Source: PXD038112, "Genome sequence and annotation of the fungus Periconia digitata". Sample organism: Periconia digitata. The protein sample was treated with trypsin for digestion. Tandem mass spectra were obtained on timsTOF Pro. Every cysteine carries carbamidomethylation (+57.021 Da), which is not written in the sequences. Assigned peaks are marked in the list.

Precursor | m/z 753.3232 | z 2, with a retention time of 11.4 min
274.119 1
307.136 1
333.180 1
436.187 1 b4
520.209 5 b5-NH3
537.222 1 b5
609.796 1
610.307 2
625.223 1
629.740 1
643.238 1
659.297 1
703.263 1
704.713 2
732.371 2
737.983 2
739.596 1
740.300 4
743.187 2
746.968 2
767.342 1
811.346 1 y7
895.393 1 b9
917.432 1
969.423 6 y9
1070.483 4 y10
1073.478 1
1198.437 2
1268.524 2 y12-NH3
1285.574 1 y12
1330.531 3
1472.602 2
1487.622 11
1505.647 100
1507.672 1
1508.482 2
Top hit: YGSQTGTAEDYASR, medium